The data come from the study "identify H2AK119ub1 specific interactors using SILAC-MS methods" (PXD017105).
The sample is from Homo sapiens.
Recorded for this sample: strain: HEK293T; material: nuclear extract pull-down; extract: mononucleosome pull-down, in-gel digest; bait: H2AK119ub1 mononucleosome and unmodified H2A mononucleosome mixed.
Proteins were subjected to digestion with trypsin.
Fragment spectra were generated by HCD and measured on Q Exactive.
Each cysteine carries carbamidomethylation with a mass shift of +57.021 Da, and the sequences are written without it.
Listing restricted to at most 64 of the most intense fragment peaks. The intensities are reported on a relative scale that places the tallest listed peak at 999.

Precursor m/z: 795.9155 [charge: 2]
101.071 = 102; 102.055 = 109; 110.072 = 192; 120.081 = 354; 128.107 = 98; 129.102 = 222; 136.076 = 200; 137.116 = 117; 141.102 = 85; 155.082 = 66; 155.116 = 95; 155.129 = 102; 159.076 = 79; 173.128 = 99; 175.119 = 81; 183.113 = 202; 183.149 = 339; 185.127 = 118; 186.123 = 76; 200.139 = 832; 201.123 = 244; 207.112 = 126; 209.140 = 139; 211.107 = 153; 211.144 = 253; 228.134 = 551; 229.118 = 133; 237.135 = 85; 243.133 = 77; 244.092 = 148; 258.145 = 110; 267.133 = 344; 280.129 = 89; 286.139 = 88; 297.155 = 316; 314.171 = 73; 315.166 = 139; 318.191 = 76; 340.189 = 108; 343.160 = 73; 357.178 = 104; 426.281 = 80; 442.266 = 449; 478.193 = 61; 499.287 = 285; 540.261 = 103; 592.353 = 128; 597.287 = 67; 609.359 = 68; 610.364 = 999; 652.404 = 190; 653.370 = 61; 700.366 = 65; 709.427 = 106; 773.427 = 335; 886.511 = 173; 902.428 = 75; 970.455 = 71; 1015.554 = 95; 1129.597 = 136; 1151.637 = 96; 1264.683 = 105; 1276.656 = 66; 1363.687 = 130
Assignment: NLSFNELYPSGTLK[+8.0142] [99%]
Molecular formula: C66[13C]6H111N15[15N]2O23
Calculated monoisotopic mass: 1589.8181 Da
Mass error: -1.0 ppm
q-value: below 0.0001
Protein match: Protein ELYS (AHCTF1, Q8WYP5)
Protein positions: 1539-1552
Protein's organism: Homo sapiens
Observed mass: 1589.816 Da
Order not shown by the fragments: N1-L2, P9-S10, G11-L13
Labelled peaks:
101.071 = 102 = ?; 102.055 = 109 = Imm-E; 110.072 = 192 = ?; 120.081 = 354 = Imm-F; 128.107 = 98 = ?; 129.102 = 222 = ?; 136.076 = 200 = Imm-Y; 137.116 = 117 = y1-H2O; 141.102 = 85 = ?; 155.082 = 66 = ?; 155.116 = 95 = ?; 155.129 = 102 = y1; 159.076 = 79 = int GT; 173.128 = 99 = int LS-CO; 175.119 = 81 = ?; 183.113 = 202 = int LS-H2O; 183.149 = 339 = ?; 185.127 = 118 = ?; 186.123 = 76 = ?; 200.139 = 832 = a2; 201.123 = 244 = int LS; 207.112 = 126 = ?; 209.140 = 139 = ?; 211.107 = 153 = b2-NH3; 211.144 = 253 = ?; 228.134 = 551 = b2; 229.118 = 133 = ?; 237.135 = 85 = ?; 243.133 = 77 = int EL; 244.092 = 148 = int NE; 258.145 = 110 = ?; 267.133 = 344 = ?; 280.129 = 89 = ?; 286.139 = 88 = ?; 297.155 = 316 = b3-H2O; 314.171 = 73 = ?; 315.166 = 139 = b3; 318.191 = 76 = ?; 340.189 = 108 = ?; 343.160 = 73 = int PSGT; 357.178 = 104 = int NEL; 426.281 = 80 = y4; 442.266 = 449 = ?; 478.193 = 61 = int SFNE; 499.287 = 285 = ?; 540.261 = 103 = ?; 592.353 = 128 = y6-H2O; 597.287 = 67 = ?; 609.359 = 68 = ?; 610.364 = 999 = y6; 652.404 = 190 = ?; 653.370 = 61 = ?; 700.366 = 65 = ?; 709.427 = 106 = ?; 773.427 = 335 = y7; 886.511 = 173 = y8; 902.428 = 75 = ?; 970.455 = 71 = ?; 1015.554 = 95 = y9; 1129.597 = 136 = y10; 1151.637 = 96 = ?; 1264.683 = 105 = ?; 1276.656 = 66 = y11; 1363.687 = 130 = y12